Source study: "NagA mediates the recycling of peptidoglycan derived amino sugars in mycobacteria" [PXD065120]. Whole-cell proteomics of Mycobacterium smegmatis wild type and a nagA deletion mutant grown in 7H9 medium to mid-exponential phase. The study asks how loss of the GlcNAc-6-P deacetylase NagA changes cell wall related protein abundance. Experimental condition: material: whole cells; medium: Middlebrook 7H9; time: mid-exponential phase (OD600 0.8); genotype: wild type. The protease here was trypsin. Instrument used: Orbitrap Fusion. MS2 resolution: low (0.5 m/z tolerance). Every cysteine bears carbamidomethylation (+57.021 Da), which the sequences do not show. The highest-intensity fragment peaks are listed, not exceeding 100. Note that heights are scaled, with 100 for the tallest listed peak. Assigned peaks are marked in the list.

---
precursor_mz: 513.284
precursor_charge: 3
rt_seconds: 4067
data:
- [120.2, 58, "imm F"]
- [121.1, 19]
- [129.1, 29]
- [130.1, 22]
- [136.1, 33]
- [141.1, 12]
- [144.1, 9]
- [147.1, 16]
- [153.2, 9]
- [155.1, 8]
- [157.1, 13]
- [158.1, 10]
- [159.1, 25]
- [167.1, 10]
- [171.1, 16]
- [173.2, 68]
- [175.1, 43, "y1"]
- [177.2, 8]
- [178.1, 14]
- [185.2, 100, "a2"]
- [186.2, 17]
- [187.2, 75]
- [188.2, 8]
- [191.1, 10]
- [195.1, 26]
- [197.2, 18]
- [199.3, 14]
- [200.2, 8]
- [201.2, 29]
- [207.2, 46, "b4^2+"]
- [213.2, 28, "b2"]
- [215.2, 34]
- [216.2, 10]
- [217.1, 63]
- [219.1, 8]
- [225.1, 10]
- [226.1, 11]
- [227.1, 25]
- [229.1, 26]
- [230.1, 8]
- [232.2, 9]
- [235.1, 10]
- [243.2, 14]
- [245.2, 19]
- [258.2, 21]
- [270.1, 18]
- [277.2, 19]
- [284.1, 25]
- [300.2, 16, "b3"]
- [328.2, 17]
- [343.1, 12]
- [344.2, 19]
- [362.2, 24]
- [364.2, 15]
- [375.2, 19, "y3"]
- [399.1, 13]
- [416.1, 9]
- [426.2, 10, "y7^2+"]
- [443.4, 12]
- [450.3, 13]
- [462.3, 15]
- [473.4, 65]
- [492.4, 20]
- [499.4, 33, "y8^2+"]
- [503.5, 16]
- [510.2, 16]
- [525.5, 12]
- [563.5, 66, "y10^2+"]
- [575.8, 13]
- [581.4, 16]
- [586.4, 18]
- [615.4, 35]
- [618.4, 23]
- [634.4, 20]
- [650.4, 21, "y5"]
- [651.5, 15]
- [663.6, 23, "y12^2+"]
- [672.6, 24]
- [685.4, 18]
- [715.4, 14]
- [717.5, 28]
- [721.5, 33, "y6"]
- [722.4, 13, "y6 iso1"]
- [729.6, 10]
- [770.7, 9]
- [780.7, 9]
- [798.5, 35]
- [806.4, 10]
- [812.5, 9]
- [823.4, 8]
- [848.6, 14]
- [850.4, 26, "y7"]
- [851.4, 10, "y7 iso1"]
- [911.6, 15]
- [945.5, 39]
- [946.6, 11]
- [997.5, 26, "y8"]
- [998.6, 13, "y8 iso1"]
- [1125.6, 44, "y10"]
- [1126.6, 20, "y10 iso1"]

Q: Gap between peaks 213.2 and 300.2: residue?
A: gap=87.0; residue=serine (S); residue mass=87.0

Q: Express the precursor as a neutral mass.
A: 1536.830 Da = 3 × (m/z − 1.00728).

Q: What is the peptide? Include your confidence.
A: IVSIGAFEAFKAER
Estimated probability: 99%

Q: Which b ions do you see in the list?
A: b2, b3 and b4.